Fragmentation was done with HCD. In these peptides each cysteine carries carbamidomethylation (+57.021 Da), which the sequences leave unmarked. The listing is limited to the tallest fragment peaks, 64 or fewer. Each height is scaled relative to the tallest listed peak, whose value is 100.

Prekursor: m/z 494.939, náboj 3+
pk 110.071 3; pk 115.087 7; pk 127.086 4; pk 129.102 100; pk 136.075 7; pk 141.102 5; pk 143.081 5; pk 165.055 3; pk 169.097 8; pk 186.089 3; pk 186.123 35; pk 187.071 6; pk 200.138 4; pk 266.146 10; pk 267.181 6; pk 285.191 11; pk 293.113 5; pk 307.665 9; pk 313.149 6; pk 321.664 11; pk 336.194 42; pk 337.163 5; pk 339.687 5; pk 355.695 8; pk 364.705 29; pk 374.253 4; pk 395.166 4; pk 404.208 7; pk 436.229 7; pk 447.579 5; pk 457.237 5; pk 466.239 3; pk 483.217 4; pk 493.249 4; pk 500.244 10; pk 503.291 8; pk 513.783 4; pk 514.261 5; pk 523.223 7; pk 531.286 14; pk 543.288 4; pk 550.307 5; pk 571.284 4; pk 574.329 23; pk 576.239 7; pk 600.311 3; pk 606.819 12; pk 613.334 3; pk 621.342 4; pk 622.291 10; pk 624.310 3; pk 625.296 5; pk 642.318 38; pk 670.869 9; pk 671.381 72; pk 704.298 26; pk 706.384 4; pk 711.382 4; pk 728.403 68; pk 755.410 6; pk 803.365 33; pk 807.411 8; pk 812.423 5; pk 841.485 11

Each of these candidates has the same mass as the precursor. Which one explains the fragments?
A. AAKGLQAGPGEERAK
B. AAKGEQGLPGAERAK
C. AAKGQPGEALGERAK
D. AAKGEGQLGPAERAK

Choice D (AAKGEGQLGPAERAK). b and y ion matches: 6 for A, 15 for B, 6 for C and 18 for D.

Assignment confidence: 0.99
Peak labels: a2 = 115.087 | b3-H2O++ = 127.086 | y1-H2O = 129.102 | int. PA-CO = 141.102 | b2 = 143.081 | int. PA = 169.097 | int. GQ = 186.089 | int. KG = 186.123 | int. GE = 187.071 | y2-H2O = 200.138 | b7-NH3++ = 313.149 | b7++ = 321.664 | y6++ = 336.194 | y7++ = 364.705 | y3 = 374.253 | y13+++ = 447.579 | b5 = 457.237 | y4 = 503.291 | y10++ = 513.783 | b6 = 514.261 | y5 = 574.329 | y12++ = 606.819 | b7-H2O = 624.310 | b7-NH3 = 625.296 | b7 = 642.318 | y13++ = 670.869 | y6 = 671.381 | y14++ = 706.384 | y7-NH3 = 711.382 | y7 = 728.403 | b9 = 812.423 | y8 = 841.485